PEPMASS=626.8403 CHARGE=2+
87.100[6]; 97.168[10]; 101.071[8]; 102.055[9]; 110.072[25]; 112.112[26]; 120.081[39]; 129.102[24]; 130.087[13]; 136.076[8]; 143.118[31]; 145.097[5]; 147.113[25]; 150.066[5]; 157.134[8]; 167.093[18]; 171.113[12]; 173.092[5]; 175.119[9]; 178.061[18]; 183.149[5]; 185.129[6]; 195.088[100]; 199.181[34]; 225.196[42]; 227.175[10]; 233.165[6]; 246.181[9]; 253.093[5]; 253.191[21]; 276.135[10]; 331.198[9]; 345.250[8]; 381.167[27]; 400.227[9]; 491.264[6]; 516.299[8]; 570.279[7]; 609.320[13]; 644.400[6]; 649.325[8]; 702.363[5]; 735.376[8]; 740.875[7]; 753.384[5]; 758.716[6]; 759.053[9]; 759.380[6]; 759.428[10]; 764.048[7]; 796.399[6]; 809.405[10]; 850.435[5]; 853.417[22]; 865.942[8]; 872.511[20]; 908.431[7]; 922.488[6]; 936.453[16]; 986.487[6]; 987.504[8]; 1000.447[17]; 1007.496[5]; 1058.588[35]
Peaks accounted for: 147.113 -> y1 +K, 246.181 -> y2 +V, 345.250 -> y3 +V, 644.400 -> y6 +LAD, 759.428 -> y7 +D, 872.511 -> y8 +I, 1058.588 -> y9 +W, 195.088 -> b2 +GH, 381.167 -> b3 +W, 908.431 -> b8, 1007.496 -> b9 +V, 129.102 -> y1-H2O, 130.087 -> y1-NH3, 167.093 -> a2, 110.072 -> imm H
ID: GHWIDLADVVK, 0.99
Mods: none
Elemental formula: C58H89N15O16
Mass error: +3.9 ppm
Explained intensity: 37%
Backbone bonds with an ion: 7 of 10
Protein: Dual 3',5'-cyclic-AMP and -GMP phosphodiesterase 11 (Pde11, Q9VJ79)
Neutral mass: 1251.666 Da
Order not fixed by the main ion series: G1-H2, L6-D8

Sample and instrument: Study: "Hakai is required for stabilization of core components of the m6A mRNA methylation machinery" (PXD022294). Sample source (organism): Drosophila melanogaster. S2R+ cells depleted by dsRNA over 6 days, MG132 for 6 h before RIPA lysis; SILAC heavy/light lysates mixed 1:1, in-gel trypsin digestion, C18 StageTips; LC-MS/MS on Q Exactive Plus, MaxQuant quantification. Sample conditions: strain: S2R+; material: cells; genotype: control knockdown (lacZ dsRNA). The proteins underwent trypsin digestion. The peptide ions were fragmented by HCD; the mass spectrometer was Q Exactive Plus.